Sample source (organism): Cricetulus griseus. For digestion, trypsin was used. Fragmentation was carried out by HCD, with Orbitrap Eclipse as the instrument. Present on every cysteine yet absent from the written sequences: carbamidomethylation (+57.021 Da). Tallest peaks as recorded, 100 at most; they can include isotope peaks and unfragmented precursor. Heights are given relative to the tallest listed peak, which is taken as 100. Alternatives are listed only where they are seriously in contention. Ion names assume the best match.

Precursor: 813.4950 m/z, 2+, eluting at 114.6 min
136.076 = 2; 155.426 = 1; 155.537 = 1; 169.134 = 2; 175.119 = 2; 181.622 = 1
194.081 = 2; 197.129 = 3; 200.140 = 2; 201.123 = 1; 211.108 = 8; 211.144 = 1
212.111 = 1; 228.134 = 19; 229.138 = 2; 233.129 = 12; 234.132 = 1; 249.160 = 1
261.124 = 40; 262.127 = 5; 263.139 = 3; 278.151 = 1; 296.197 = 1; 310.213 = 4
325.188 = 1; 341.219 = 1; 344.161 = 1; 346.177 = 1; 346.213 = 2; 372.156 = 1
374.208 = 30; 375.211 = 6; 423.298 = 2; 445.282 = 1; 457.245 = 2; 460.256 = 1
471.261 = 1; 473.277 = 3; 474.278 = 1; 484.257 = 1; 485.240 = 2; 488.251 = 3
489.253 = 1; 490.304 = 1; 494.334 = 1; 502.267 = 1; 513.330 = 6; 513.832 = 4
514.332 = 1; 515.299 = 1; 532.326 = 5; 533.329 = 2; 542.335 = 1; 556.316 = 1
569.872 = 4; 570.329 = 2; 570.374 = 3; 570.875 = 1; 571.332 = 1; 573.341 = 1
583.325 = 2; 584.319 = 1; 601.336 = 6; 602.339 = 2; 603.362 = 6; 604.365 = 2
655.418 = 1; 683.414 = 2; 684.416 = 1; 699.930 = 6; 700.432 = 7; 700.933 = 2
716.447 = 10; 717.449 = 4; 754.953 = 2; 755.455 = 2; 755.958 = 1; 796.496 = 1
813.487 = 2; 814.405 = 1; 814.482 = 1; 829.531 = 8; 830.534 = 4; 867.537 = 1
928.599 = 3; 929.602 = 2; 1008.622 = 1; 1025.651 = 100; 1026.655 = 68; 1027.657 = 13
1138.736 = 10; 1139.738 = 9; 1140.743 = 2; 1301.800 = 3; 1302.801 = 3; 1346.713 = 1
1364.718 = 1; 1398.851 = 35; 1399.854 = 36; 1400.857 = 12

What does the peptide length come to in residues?
The peptide is 14 residues long.

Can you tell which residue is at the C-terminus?
Arginine (R)

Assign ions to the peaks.
136.076  imm. Y
169.134  int. PV-CO
175.119  y(1)
197.129  int. PV
200.140  a(2)
211.108  b(2)-NH3
211.144  int. LP
212.111  b(2)-NH3 13C
228.134  b(2)
229.138  b(2) 13C
233.129  int. PY-CO
234.132  int. PY-CO 13C
261.124  int. PY
262.127  int. PY 13C
310.213  int. LPV
325.188  b(3)
374.208  int. PYL
375.211  int. PYL 13C
423.298  int. LPVI
460.256  a(4)
471.261  int. PYLP
473.277  int. YLPV
474.278  int. YLPV 13C
488.251  b(4)
489.253  b(4) 13C
494.334  int. PVIIA
502.267  int. QPYL
513.330  y(9)++
513.832  y(9)++ 13C
514.332  y(9)++ 13C2
515.299  y(4)-NH3
532.326  y(4)
533.329  y(4) 13C
569.872  y(10)++
570.329  int. PYLPV
570.374  y(10)++ 13C
570.875  y(10)++ 13C2
571.332  int. PYLPV 13C
573.341  a(5)
583.325  b(5)-H2O
601.336  b(5)
602.339  b(5) 13C
603.362  y(5)
604.365  y(5) 13C
683.414  int. PYLPVI
684.416  int. PYLPVI 13C
699.930  y(12)++
700.432  y(12)++ 13C
700.933  y(12)++ 13C2
716.447  y(6)
717.449  y(6) 13C
829.531  y(7)
830.534  y(7) 13C
928.599  y(8)
929.602  y(8) 13C
1008.622  y(9)-NH3
1025.651  y(9)
1026.655  y(9) 13C
1027.657  y(9) 13C2
1138.736  y(10)
1139.738  y(10) 13C
1140.743  y(10) 13C2
1301.800  y(11)
1302.801  y(11) 13C
1398.851  y(12)
1399.854  y(12) 13C
1400.857  y(12) 13C2

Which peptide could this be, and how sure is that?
{"VQPYLPVIIAPLFR": 0.99}

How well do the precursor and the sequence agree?
Taking 813.4925 as the calculated m/z, the error equals +3.1 ppm.

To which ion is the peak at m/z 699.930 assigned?
The signal at m/z 699.930 corresponds to y(12)++, namely the last 12 residues (PYLPVIIAPLFR), charge 2+.

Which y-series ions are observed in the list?
y1, y4, y5, y6, y7, y8, y9, y10, y11 and y12.